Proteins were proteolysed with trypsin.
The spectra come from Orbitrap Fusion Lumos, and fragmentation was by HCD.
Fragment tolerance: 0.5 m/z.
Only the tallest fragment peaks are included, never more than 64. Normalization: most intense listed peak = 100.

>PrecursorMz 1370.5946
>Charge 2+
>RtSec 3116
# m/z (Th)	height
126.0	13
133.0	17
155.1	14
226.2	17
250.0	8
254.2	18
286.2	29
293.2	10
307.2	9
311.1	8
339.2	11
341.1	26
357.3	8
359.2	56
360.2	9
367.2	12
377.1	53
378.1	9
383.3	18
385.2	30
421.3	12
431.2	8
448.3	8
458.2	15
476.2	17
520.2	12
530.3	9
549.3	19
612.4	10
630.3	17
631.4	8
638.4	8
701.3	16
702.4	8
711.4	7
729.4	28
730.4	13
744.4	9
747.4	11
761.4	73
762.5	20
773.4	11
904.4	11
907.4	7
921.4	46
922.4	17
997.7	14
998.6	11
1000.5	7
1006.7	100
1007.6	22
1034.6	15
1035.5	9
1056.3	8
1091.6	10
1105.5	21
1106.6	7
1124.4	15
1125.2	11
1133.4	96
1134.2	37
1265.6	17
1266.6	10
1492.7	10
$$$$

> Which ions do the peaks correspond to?
307.2  y(2) +C(+57.02)K
421.3  y(3) +N
549.3  y(4) +K
761.4  y(6) +PD
921.4  y(7) +C(+57.02)
1034.6  y(8) +L
1105.5  y(9) +A
1265.6  y(10) +C(+57.02)
1492.7  y(12) +NL
1006.7  y(17)(2+)
377.1  b(3) +ESC(+57.02)
476.2  b(4) +V
630.3  b(6) +PG
729.4  b(7) +V
744.4  y(6)-NH3
904.4  y(7)-NH3
359.2  b(3)-H2O
458.2  b(4)-H2O
612.4  b(6)-H2O
711.4  b(7)-H2O
448.3  a(4)
701.3  a(7)
1133.4  y(20)(2+) or b(11)
360.2  b(3)-H2O+i
378.1  b(3)+i
631.4  b(6)+i
730.4  b(7)+i
762.5  y(6)+i
922.4  y(7)+i
1035.5  y(8)+i
1106.6  y(9)+i
1266.6  y(10)+i

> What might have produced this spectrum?
ESC(+57.02)VPGVPSGYDNLC(+57.02)ALC(+57.02)PDKNC(+57.02)K [0.99]

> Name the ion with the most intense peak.
The signal at m/z 1006.7 corresponds to y(17)(2+), namely the last 17 residues (PSGYDNLCALCPDKNCK), charge 2+.

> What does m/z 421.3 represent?
The signal at m/z 421.3 corresponds to y(3), namely the last 3 residues (NCK), charge 1+.